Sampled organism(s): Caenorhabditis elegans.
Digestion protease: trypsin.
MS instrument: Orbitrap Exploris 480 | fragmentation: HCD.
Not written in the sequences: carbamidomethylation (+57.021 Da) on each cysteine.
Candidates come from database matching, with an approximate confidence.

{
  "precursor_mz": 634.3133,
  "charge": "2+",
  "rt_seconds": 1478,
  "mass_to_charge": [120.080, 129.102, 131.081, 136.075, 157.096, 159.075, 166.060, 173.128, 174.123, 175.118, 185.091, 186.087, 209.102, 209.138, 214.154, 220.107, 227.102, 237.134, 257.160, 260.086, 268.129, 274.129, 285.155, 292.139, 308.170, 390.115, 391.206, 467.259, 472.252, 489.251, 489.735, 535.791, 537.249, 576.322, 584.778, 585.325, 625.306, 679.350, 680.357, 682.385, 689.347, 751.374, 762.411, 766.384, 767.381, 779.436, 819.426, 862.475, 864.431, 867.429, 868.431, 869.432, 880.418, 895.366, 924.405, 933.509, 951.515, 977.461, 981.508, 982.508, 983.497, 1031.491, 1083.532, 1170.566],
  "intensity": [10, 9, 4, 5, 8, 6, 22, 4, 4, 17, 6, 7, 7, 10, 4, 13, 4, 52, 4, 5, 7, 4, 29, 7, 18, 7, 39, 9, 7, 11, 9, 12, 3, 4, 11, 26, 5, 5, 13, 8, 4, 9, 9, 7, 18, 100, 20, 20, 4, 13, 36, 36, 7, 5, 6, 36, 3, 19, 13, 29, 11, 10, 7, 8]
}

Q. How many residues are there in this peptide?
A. Peptide length = 11 residues.

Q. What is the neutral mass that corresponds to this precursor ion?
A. It is 1266.612 Da, since (m/z − 1.00728) × 2 gives that value.

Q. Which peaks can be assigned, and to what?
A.
- 175.12: y1
- 472.25: y4
- 585.33: y5
- 682.39: y6
- 779.44: y7
- 1031.49: y9
- 584.78: y10 2+
- 237.13: b2
- 308.17: b3
- 762.41: y7-NH3
- 862.48: y8-H3PO4
- 933.51: y9-H3PO4
- 467.26: y9-H3PO4 2+
- 535.79: y10-H3PO4 2+
- 391.21: b4-H3PO4
- 209.14: a2
- 625.31: parent-H2O 2+
- 209.10: int(HA)
- 390.12: int(HAT(ph))

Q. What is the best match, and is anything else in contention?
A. VHAT(ph)PPLPAER (0.99)

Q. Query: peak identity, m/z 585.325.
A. The signal at m/z 585.325 is annotated y5: the last 5 residues (LPAER), charge 1+.

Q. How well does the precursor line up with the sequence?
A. m/z calculated: 634.3134. Resulting error: -0.1 ppm.